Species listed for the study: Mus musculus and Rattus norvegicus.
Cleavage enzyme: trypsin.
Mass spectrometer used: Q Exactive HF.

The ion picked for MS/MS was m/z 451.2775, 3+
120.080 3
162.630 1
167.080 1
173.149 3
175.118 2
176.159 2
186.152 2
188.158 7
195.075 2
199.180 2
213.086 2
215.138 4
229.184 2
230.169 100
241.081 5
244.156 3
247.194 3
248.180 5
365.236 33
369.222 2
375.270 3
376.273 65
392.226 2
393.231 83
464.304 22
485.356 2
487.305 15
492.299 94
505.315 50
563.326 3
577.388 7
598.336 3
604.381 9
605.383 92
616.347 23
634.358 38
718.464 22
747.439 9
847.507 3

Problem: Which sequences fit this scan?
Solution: [TMT6plex]-YVLLEEK[TMT6plex]
Estimated probability: 99%

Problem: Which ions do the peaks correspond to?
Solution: 230.169 (whole tag) | 244.156 (y2-H2O^2+) | 365.236 (a1) | 376.273 (y1) | 393.231 (b1) | 464.304 (a2) | 487.305 (y2-H2O) | 492.299 (b2) | 505.315 (y2) | 577.388 (a3) | 605.383 (b3) | 616.347 (y3-H2O) | 634.358 (y3) | 718.464 (b4) | 747.439 (y4) | 847.507 (b5)